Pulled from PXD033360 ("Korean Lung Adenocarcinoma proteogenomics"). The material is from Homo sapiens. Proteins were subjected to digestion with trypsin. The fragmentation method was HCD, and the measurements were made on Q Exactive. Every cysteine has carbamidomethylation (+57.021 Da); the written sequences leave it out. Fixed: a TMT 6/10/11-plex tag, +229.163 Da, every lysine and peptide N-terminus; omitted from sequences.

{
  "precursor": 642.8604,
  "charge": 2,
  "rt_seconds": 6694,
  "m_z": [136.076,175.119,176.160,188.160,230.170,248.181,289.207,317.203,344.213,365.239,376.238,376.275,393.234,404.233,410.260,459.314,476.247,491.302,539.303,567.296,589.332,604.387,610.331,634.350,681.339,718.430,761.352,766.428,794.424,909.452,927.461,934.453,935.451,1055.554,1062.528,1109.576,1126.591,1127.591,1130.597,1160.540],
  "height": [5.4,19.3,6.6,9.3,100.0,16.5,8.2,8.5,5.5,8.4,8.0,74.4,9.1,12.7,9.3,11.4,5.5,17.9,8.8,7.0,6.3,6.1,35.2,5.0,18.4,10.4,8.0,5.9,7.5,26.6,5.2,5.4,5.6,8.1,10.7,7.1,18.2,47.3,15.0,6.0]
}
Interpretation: SSYNLDK
Conf.: 99%
Mods: only the fixed ones; Calculated monoisotopic mass: 1283.7127 Da; Precursor error: -5.0 ppm; Explained intensity: 54%; Bonds covered: 6 of 6; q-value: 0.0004; Organism: Homo sapiens; Residues whose order the peaks leave open: none
Labelled peaks: 136.076 (imm Y), 230.170 (tag ion), 289.207 (a1), 317.203 (b1), 376.238 (a2), 376.275 (y1), 404.233 (b2), 491.302 (y2), 539.303 (a3), 567.296 (b3), 604.387 (y3), 634.350 (prec-17^2), 681.339 (b4), 718.430 (y4), 766.428 (a5), 794.424 (b5), 909.452 (b6)